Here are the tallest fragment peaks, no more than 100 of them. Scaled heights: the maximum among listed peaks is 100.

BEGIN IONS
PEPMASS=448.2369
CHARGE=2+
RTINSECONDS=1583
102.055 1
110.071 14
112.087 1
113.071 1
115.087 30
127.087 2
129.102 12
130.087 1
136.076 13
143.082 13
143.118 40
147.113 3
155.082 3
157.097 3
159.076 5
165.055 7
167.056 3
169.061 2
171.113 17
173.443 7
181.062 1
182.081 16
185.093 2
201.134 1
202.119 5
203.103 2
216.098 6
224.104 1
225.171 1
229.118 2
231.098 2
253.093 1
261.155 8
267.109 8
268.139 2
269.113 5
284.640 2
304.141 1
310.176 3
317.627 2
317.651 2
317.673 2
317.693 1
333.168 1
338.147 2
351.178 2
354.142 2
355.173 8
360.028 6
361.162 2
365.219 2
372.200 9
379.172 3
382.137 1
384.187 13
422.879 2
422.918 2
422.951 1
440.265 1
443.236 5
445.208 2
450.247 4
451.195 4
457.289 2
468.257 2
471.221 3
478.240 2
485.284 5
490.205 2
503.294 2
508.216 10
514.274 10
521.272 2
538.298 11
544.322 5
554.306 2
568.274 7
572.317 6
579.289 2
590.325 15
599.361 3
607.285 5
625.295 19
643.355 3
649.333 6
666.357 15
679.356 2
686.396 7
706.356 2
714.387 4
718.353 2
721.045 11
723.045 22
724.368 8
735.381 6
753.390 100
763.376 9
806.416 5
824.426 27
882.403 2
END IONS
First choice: AASQRLSY (0.99)
Chemical formula: C38H62N12O13
Calculated monoisotopic mass: 894.4559 Da
Error: +3.7 ppm
Explained intensity: 44%
Backbone bonds with an ion: 7 of 7
From protein: Solute carrier family 49 member 4 (SLC49A4, Q96SL1)
Residues: 262-269
Residues whose order the peaks leave open: none
Fragment assignments: 182.081 = y1 | 269.113 = y2 | 538.298 = y4 | 666.357 = y5 | 753.390 = y6 | 824.426 = y7 | 143.082 = b2 | 514.274 = b5 | 714.387 = b7 | 521.272 = y4-17 | 649.333 = y5-17 | 735.381 = y6-18 | 806.416 = y7-18 | 115.087 = a2 | 202.119 = a3 | 686.396 = a7 | 372.200 = SQR internal | 443.236 = ASQR internal | 485.284 = SQRL internal | 112.087 = imm R-17 | 136.076 = imm Y

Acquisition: Material from Homo sapiens was analysed. Digestion protocol: none (no protease). Data acquired on Orbitrap Fusion.